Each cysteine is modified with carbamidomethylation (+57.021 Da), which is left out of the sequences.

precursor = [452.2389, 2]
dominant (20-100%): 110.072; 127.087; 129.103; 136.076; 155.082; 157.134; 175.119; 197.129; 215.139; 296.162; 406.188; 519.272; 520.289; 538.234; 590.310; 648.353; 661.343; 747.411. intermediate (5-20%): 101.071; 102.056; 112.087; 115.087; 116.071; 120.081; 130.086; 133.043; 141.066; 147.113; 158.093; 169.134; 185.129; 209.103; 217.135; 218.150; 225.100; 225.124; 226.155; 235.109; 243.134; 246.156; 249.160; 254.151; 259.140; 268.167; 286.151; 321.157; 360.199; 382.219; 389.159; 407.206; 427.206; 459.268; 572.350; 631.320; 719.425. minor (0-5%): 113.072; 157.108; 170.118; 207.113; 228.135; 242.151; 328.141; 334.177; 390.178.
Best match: ELAALCAR
Conf.: firm, 99%
Molecular formula: C37H66N12O12S
Monoisotopic mass: 902.4644 Da
Intensity explained: 39%
Bonds covered: 6 of 7
From protein: Large ribosomal subunit protein mL44 (mrpl3, Q7SA88)
Protein's organism: Neurospora crassa
Order not shown by the fragments: E1-L2
Peak labels: y1 at 175.12, y6 at 661.34, a2 at 215.14, y5 at 590.31, y4 at 519.27, y3 at 406.19, b3-H2O at 296.16, y1-NH3 at 158.09, y3-NH3 at 389.16, a1 at 102.06, y2 at 246.16, b2-H2O at 225.12, Imm-R-NH3 at 112.09, Imm-C(cam) at 133.04, b2 at 243.13, y1-H2O at 157.11

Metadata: Taxon: Neurospora crassa. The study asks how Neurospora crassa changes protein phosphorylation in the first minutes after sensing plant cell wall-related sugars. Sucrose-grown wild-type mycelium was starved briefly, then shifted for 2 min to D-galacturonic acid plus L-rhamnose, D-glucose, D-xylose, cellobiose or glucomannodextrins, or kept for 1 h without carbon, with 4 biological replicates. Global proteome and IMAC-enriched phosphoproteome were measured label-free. Experimental condition: strain: FGSC 2489; genotype: wild type; medium: Vogel's salts, pre-grown on 2% sucrose; treatment: D-galacturonic acid + L-rhamnose; dose: 1 mM each; time: 2 minute. Digestion of the proteins employed trypsin. Instrument = Q Exactive.